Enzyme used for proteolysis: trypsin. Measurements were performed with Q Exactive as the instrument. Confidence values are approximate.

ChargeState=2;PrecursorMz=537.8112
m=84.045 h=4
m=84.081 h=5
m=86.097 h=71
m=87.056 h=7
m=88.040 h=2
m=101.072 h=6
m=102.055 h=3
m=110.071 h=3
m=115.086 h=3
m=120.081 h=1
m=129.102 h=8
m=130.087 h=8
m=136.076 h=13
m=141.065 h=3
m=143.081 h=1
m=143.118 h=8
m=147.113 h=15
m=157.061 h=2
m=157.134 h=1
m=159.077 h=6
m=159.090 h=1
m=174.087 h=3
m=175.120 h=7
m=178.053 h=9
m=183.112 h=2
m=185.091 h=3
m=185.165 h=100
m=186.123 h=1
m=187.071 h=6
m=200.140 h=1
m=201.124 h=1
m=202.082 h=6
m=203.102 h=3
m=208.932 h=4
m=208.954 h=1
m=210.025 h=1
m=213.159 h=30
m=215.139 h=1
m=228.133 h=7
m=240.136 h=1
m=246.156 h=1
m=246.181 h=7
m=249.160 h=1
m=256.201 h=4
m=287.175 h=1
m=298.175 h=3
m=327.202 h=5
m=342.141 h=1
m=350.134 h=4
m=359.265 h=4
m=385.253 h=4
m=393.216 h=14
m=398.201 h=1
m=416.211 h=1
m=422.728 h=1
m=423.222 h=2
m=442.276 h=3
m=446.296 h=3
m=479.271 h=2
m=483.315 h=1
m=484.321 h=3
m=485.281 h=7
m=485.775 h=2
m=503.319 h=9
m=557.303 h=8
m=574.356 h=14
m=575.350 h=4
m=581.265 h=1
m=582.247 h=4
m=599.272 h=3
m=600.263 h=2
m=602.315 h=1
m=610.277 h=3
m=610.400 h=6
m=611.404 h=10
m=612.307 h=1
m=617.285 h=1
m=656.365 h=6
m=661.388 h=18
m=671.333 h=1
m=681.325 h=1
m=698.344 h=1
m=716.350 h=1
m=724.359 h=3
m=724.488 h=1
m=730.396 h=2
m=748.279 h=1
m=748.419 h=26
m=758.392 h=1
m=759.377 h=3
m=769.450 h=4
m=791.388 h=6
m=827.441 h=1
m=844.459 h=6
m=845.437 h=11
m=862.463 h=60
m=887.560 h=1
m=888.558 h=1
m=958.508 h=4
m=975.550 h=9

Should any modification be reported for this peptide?
None to report.

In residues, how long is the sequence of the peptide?
Number of residues: 11.

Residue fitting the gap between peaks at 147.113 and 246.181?
A difference of 99.068 is observed; it matches valine (V), residue mass 99.068.

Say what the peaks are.
y1 +K = 147.113; y2 +V = 246.181; y3 +L = 359.265; y4 +S = 446.296; y5 +G = 503.319; y6 +A = 574.356; y7 +S = 661.388; y8 +S = 748.419; y9 +N = 862.463; y10 +L = 975.550; b2 +VL = 213.159; b3 +N = 327.202; b8 = 716.350; y1-H2O = 129.102; y1-NH3 = 130.087; y9-H2O = 844.459; y9-NH3 = 845.437; y9-H2O++ = 422.728; y9-NH3++ = 423.222; y10-H2O++ = 479.271; b8-H2O = 698.344; a2 = 185.165; int SA-H2O = 141.065; int SA = 159.077; int NS-CO = 174.087; int SL-H2O = 183.112; int LN-CO = 200.140; int SL = 201.124; int NS = 202.082; int LN = 228.133; imm(K-NH3) = 84.081; imm(L/I) = 86.097; imm(N) = 87.056

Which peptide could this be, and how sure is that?
VLNSSAGSLVK [99%]

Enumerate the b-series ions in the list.
b2, b3 and b8.